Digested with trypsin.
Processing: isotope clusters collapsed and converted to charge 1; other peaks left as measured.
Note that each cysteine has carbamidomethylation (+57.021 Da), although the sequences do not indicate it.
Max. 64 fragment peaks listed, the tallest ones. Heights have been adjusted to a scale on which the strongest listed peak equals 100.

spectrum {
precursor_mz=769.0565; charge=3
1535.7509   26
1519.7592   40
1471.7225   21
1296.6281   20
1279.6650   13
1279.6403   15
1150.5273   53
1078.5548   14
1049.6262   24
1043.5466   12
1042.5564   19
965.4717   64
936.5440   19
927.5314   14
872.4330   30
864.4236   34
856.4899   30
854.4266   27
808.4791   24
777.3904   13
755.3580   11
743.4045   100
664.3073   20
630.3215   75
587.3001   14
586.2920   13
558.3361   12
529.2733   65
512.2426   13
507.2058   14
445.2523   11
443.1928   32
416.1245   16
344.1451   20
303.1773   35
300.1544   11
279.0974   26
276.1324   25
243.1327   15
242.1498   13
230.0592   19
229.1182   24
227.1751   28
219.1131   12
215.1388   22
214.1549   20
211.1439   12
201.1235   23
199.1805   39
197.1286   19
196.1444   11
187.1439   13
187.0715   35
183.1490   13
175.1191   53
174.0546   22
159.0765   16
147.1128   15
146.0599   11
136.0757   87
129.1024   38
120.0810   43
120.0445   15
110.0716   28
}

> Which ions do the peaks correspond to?
175.12 y1 +R
303.18 y2 +Q
529.27 y4 +PE
630.32 y5 +T
743.40 y6 +L
856.49 y7 +I
927.53 y8 +A
1042.56 y9 +D
872.43 b8
1150.53 b10 +YD
512.24 y4-NH3
755.36 b7-H2O
854.43 b8-H2O
300.15 int. IDA
344.15 int. VED
507.21 int. EDVY
136.08 Imm-Y

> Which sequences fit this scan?
EATKVEDVYDIDAILTPEQR (confidence 0.99)

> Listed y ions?
y1, y2, y4, y5, y6, y7, y8 and y9.

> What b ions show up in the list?
b8 and b10.

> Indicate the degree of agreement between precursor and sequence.
Against the calculated m/z of 769.0568, the error is -0.4 ppm.